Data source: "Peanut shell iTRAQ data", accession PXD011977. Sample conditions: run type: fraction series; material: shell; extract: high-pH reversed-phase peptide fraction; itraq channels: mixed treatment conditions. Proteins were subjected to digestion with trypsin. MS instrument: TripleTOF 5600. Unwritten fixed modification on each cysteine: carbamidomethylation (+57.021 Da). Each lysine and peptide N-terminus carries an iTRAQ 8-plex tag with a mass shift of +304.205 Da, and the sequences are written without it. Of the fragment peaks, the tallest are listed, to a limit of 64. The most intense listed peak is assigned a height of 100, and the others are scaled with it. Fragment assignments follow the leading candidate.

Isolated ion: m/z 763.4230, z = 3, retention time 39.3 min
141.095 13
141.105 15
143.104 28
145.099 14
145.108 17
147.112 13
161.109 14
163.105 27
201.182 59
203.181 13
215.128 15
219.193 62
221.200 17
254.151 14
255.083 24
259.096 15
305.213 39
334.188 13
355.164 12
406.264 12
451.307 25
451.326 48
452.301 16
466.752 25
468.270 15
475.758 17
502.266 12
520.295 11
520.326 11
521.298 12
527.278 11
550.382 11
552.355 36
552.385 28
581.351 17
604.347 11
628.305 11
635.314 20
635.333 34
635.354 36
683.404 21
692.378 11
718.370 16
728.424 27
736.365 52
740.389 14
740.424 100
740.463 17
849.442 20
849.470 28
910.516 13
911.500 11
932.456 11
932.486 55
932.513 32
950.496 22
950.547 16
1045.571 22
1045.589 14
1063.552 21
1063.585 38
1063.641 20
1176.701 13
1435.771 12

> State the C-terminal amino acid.
K, lysine.

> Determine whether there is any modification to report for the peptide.
Yes, as follows: deamidation on N3.

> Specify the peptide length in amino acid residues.
A total of 16 residues.

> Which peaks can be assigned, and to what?
whole tag (305.213), b1 (406.264), y1 (451.326), b2 (520.295), y9-18^2 (604.347), b3 (635.333), y3 (683.404), b4-18 (718.370), b4 (736.365), y4 (740.424), b5 (849.470), y6 (910.516), b6-18 (932.486), b6 (950.496), b7-18 (1045.589), b7 (1063.585), b8 (1176.701), b11 (1435.771)

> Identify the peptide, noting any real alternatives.
TNN[+0.9840]TLTIIDSGIGMTK
Assignment confidence: 0.90
Not ruled out: TN[+0.9840]NTLTIIDSGIGMTK, probability 0.10
The fragments leave the site open.

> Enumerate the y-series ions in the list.
y1, y3, y4 and y6.

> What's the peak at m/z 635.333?
m/z 635.333 is due to b3, that is, the first 3 residues (TNN), charge 1+.

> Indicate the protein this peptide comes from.
Histidine kinase/HSP90-like ATPase domain-containing protein (Ahy_A07g031110, A0A445C2X2), residues 72 to 87 (shared; other genes: 1).

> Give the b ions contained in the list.
b1, b2, b3, b4, b5, b6, b7, b8 and b11.